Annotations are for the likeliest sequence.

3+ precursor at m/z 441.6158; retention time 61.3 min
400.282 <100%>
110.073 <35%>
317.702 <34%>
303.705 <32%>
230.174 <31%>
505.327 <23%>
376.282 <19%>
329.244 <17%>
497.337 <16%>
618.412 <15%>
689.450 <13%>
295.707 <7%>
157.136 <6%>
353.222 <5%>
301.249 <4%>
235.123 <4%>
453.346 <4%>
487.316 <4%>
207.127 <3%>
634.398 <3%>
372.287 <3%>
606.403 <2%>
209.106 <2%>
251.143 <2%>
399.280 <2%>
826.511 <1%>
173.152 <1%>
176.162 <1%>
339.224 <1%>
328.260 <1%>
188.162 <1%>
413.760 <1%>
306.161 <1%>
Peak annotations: y1 +K(+229.16) (376.282); y2 +E (505.327); y3 +I (618.412); y4 +A (689.450); y5 +H (826.511); y5^2+ (413.760); b1 +(+229.16)-V (329.244); b2 +A (400.282); b3 +P (497.337); b4 +H (634.398); b4^2+ (317.702); b5^2+ +A (353.222); y2-H2O (487.316); a1 (301.249); a2 (372.287); a4 (606.403); int(PH-CO) (207.127); int(HA) (209.106); int(PH) (235.123); int(APH) (306.161); Imm-H (110.073); intact tag (230.174)
Ranking:
1. (+229.16)-VAPHAIEK(+229.16) - high, 99%
Precursor error: +10.0 ppm | Matched intensity: 85% | Cleavages seen: 7 of 7 | Protein: Penicillin-binding protein 1A (Dhaf_0235, B8G0N4) | Location: 522-529 | Organism: Desulfitobacterium hafniense | Precursor neutral mass: 1321.826 Da

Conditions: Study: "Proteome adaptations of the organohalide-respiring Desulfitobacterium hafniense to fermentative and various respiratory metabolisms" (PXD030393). Origin (species): Desulfitobacterium hafniense DCB-2. Sample conditions: strain: DCB-2; material: cells; extract: OFF-Gel peptide fraction; fraction: 09. Proteins were cut into peptides with trypsin. Fragmentation by HCD; spectra measured on Orbitrap Fusion Lumos.